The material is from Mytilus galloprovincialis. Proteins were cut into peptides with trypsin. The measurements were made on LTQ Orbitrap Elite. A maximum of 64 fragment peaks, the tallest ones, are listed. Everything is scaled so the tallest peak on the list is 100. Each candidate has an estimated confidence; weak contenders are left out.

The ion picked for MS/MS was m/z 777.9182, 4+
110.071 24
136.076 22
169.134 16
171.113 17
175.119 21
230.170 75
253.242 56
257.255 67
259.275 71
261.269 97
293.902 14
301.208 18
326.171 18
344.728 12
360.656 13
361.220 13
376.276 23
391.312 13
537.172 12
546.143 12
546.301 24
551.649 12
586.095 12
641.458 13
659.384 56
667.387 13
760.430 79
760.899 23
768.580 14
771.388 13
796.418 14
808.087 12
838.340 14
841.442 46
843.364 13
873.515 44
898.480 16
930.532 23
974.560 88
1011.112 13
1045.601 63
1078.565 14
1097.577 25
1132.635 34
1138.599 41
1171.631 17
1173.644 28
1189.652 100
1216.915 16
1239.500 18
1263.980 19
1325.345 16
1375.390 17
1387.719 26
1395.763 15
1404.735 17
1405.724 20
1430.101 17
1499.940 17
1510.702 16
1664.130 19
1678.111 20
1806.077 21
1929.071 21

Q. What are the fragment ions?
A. y1 (175.12); y3 (361.22); y5 (546.30); y6 (659.38); y7 (760.43); y8 (873.52); y9 (974.56); y10 (1045.60); y11 (1132.64); y12 (1189.65); y14 (1404.74); b1 (301.21); b6 (841.44); b9 (1138.60); b13 2+ (760.90); b14 2+ (796.42); y12-H2O (1171.63); y14-NH3 (1387.72); int(AV) (171.11); int(PVE) (326.17); cleaved tag (230.17)

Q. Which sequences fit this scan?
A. [TMT6plex]-APDRGDVPTPVEGALSQGSATLTLNAVSR, 99%

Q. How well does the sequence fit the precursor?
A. That is an error of +0.7 ppm, since the calculated m/z is 777.9176.